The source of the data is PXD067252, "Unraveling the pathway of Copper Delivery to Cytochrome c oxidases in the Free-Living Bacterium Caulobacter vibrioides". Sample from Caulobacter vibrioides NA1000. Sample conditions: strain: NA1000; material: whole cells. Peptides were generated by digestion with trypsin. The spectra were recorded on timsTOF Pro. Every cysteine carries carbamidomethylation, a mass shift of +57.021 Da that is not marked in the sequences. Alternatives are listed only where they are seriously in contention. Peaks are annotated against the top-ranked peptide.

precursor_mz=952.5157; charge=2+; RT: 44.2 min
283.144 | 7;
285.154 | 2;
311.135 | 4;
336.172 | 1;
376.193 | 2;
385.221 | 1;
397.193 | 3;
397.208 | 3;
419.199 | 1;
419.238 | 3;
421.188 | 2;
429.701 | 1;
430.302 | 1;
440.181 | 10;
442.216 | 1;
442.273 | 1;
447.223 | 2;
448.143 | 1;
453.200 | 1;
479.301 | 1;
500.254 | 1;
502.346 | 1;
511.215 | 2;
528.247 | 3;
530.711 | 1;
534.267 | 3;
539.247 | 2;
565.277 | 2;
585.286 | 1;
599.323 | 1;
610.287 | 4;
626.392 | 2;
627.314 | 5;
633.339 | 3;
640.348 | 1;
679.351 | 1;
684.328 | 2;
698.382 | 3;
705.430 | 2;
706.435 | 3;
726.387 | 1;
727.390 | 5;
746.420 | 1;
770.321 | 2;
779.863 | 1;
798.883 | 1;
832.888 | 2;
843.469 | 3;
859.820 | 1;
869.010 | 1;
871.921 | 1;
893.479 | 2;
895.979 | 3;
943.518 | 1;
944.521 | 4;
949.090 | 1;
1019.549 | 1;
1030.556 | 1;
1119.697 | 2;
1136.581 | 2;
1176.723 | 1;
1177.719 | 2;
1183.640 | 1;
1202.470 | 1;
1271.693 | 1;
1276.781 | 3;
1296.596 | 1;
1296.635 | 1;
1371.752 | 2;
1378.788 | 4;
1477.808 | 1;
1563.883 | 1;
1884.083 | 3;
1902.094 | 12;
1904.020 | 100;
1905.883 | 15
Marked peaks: y8 = 843.469 | y12 = 1271.693 | y17^2 = 895.979 | b4 = 419.238 | b5 +D = 534.267 | b6 +V = 633.339 | b7 +L = 746.420 | parent-H2O^2 = 943.518 | parent = 1904.020
Candidates, best first:
1. IPAHDVLESVEGALGQIR: 90%
Intensity explained: 42%; Backbone bonds with an ion: 6 of 17; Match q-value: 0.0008
Looks chimeric with: YFEVACNEGMGFALVAK (2+), giving y4 = 430.302 | b3 = 440.181 | b4 = 539.247 | b5 = 610.287 | y7 = 705.430 | b6 = 770.321 | y11 = 1136.581